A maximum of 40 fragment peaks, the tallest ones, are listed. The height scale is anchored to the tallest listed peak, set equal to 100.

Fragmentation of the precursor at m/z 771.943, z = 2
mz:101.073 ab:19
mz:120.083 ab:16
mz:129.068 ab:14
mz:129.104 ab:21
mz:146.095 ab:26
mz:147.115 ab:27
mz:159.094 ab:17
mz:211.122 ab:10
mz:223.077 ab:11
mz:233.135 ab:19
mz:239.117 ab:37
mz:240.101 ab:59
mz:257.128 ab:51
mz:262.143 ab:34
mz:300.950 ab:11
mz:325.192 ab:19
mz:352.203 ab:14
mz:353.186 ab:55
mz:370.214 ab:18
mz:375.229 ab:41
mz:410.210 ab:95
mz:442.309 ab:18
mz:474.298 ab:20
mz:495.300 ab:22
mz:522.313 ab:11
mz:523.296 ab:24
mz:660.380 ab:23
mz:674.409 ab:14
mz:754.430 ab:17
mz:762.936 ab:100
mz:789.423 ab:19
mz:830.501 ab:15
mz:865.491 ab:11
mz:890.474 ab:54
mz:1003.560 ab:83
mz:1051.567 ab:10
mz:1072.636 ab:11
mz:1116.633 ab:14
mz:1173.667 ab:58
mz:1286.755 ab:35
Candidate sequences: {"QQLGILTEWVLDK": 0.99}
Calculated monoisotopic mass: 1541.8453 Da | Matched intensity: 80% | Cleavages seen: 10 of 12 | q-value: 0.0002 | Protein: DUF402 family protein (BTBSAS_260002, A0A1D2KWV4) | Protein positions: 143-155 | Species: Brochothrix thermosphacta | Precursor neutral mass: 1541.871 Da
Marked peaks:
147.115	y1
262.143	y2
375.229	y3
474.298	y4
660.380	y5
789.423	y6
890.474	y7
1003.560	y8
1173.667	y10
1286.755	y11
257.128	b2
370.214	b3
129.104	y1-H2O
239.117	b2-H2O
240.101	b2-NH3
352.203	b3-H2O
353.186	b3-NH3
410.210	b4-NH3
522.313	b5-H2O
523.296	b5-NH3
865.491	b8-H2O
1051.567	b9-H2O
101.073	a1
762.936	precursor-H2O(2+)
159.094	W immonium

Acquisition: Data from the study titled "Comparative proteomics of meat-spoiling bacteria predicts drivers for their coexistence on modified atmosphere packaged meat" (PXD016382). Sample details: material: bacterial cells; medium: meat simulation medium; time: exponential growth phase. Digestion: trypsin. Run on Q Exactive HF-X, fragmented with HCD.